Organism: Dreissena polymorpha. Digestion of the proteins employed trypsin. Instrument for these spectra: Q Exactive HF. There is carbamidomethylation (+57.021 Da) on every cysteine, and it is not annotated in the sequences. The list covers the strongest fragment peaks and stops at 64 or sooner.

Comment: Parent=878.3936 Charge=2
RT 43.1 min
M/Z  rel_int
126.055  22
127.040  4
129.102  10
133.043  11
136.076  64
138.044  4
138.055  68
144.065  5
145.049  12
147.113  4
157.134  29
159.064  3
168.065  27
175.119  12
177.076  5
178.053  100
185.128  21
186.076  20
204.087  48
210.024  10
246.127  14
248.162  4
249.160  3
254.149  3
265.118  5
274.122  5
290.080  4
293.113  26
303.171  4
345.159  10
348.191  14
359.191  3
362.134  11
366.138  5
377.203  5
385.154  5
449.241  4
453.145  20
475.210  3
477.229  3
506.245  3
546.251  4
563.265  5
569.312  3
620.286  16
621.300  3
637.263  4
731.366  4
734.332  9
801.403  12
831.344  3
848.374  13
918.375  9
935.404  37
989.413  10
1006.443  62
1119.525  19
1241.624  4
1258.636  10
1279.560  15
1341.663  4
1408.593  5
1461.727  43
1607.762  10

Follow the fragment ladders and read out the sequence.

With m/z 878.3936 and charge 2+, the precursor has a neutral mass of 1754.773 Da.

y-ion series, C-terminus onward, starting at 19.018 (water plus a proton):
y1 147.113: +128.095 = K
y2 248.162: +101.049 = T
y3 377.203: +129.041 = E
y4 506.245: +129.042 = E
y5 563.265: +57.020 = G
y6 620.286: +57.021 = G
y7 734.332: +114.046 = N
y8 848.374: +114.042 = N
y9 935.404: +87.030 = S
y10 1006.443: +71.039 = A
y11 1119.525: +113.082 = L/I
y12 1279.560: +160.035 = C(+57.02)
y13 1408.593: +129.033 = E
MH+ minus the last y ion: 347.19 = an unresolved gap

b ions, from the N-terminus, starting at a proton (1.007):
b2 185.128: +184.121 = a gap (could be A + L/I, in either order)
b3 348.191: +163.063 = Y
b4 477.229: +129.038 = E
b5 637.263: +160.034 = C(+57.02)

So far the sequence reads {184.121}YECLASNNGGEETK, with masses in place of the unread parts. Mass does not tell L from I, so L stands for either.

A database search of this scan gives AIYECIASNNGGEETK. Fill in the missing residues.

184.121: AI, 184.121 by calculation
Its calculated mass is 1754.778 Da, and the precursor gives 1754.773.

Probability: 99%
Peak identities:
129.102  y1-H2O
133.043  imm. C(cam)
136.076  imm. Y
147.113  y1
157.134  a2
185.128  b2
248.162  y2
345.159  CIA internal
348.191  b3
359.191  y3-H2O
377.203  y3
449.241  a4
453.145  YEC internal
477.229  b4
506.245  y4
563.265  y5
620.286  y6
637.263  b5
734.332  y7
831.344  y8-NH3
848.374  y8
918.375  y9-NH3
935.404  y9
989.413  y10-NH3
1006.443  y10
1119.525  y11
1279.560  y12
1408.593  y13